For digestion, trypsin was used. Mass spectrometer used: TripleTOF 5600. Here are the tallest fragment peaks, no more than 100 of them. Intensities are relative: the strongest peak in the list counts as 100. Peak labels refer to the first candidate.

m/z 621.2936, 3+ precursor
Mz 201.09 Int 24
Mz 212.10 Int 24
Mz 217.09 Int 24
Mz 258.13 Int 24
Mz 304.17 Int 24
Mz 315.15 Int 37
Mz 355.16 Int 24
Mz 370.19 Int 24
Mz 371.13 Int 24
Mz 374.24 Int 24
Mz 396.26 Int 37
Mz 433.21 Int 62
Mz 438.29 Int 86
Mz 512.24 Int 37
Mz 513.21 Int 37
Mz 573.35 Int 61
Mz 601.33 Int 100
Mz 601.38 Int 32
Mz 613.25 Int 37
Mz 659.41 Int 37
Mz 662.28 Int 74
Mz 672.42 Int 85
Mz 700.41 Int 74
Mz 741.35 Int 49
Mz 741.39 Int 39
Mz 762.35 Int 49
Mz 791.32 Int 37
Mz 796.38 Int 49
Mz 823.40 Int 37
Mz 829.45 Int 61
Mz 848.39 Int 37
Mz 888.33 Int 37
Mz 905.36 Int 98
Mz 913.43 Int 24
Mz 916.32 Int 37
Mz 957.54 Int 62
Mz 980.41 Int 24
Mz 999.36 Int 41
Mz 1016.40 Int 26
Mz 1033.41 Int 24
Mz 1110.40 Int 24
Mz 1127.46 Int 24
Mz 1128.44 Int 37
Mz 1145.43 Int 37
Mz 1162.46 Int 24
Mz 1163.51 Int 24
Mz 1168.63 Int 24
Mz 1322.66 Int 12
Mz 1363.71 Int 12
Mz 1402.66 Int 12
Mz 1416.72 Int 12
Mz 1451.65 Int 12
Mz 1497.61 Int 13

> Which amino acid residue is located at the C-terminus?
Residue: arginine (R).

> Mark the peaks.
y3 (433.21) | b4 (438.29) | y5 (662.28) | a6 (672.42) | b6 (700.41) | y6 (791.32) | b7 (829.45) | y7-NH3 (888.33) | y7 (905.36) | y8-NH3 (1016.40) | y8 (1033.41) | y9-NH3 (1145.43) | y9 (1162.46)

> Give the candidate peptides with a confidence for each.
1. RPLAYVEQNENDEER	0.99

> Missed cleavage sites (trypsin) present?
No site was missed.